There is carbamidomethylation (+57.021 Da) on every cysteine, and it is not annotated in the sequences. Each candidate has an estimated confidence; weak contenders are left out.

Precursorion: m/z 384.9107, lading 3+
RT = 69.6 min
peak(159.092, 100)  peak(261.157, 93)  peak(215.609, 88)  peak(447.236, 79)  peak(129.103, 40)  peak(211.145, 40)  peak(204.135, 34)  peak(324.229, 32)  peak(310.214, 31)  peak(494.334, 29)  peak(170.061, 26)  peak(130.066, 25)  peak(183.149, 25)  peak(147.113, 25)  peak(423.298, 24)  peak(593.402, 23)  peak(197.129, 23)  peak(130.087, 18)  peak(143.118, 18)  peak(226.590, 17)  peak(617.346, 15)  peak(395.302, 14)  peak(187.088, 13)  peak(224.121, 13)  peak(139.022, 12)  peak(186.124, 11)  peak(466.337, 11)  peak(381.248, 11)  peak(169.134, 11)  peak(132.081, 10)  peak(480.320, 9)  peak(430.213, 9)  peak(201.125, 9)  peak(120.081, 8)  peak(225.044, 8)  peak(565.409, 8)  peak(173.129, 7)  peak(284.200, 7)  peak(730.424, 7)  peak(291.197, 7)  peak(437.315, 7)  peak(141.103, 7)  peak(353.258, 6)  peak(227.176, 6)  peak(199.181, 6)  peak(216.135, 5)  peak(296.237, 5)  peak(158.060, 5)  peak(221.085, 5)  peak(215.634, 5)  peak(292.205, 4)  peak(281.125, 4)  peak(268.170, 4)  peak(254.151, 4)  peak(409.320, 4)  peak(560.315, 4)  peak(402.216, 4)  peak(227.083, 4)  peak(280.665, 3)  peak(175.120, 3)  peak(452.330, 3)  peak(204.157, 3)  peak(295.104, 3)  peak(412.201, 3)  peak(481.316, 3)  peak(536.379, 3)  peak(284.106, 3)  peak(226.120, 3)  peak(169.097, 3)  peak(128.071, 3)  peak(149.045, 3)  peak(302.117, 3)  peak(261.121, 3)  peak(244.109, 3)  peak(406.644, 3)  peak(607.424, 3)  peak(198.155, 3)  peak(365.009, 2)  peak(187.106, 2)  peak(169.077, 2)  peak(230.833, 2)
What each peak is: 147.113 [y1 +K] | 204.135 [y2 +G] | 261.157 [y3 +G] | 447.236 [y4 +W] | 224.121 [y4^2] | 560.315 [y5 +I] | 280.665 [y5^2] | 617.346 [y6 +G] | 730.424 [y7 +L] | 197.129 [b2 +VP] | 310.214 [b3 +L] | 423.298 [b4 +I] | 536.379 [b5 +L] | 593.402 [b6 +G] | 129.103 [y1-H2O] | 130.087 [y1-NH3] | 186.124 [y2-H2O] | 187.106 [y2-NH3] | 430.213 [y4-NH3] | 215.609 [y4-NH3^2] | 292.205 [b3-H2O] | 169.134 [a2] | 395.302 [a4] | 565.409 [a6] | 183.149 [internal PL-CO] | 199.181 [internal LI-CO] | 211.145 [internal PL] | 227.176 [internal LI] | 244.109 [internal WG] | 284.200 [internal ILG] | 324.229 [internal PLI] | 437.315 [internal PLIL] | 494.334 [internal PLILG] | 159.092 [imm. W]
Possible sequences:
  VPLILGIWGGK (confidence 99%)
Precursor error: +3.1 ppm; Bonds covered: 9 of 10

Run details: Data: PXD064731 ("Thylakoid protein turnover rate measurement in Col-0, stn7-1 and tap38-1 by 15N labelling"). The specimen is from Arabidopsis thaliana. Sample details: strain: Col-0; genotype: wild type; treatment: 15N metabolic labelling. Proteins were subjected to digestion with trypsin. Peptides were fragmented with HCD and the spectra were recorded on Orbitrap Exploris 240.